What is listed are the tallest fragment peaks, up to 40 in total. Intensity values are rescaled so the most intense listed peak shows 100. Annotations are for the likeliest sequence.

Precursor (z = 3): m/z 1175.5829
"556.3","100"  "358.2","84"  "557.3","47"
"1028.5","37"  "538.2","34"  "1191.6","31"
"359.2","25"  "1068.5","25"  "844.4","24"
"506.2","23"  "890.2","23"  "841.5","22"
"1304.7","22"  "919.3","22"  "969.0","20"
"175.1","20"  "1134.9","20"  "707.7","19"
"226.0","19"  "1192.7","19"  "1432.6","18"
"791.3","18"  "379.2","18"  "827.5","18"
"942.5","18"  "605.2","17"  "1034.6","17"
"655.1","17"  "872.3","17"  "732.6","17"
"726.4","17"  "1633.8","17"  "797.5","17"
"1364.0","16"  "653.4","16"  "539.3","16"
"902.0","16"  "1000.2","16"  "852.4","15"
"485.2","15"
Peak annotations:
y5: 556.3
y3: 358.2
y5+i: 557.3
y10: 1028.5
b11²⁺ or y5-H2O: 538.2
y11: 1191.6
y3+i: 359.2
b5: 506.2
y12: 1304.7
b3-H2O: 226.0
y11+i: 1192.7
y13: 1432.6
b8: 791.3
a4: 379.2
y8: 827.5
y7: 726.4
Suggested sequence: ATAYVSPTVQGSSNM(ox)PLSNGLQLYSNTGIPTPNK with an M+1 precursor
Chance of being right: 0.35
Other candidates: ATAYVSPTVQGSSNM(ox)PLSN(deam)GLQLYSNTGIPTPNK (0.35); ATAYVSPTVQ(deam)GSSNM(ox)PLSNGLQLYSNTGIPTPNK (0.10); ATAYVSPTVQGSSN(deam)M(ox)PLSNGLQLYSNTGIPTPNK (0.05)
Taxon: Homo sapiens

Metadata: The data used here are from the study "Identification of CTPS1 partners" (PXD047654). Organism: Homo sapiens. Sample conditions: strain: HEK293T; material: cells; extract: GFP-Trap immunoprecipitate, on-bead tryptic digest. Proteins were digested with trypsin. Setup: Orbitrap Fusion, HCD. The fragment scans are low resolution (about ±0.5 m/z).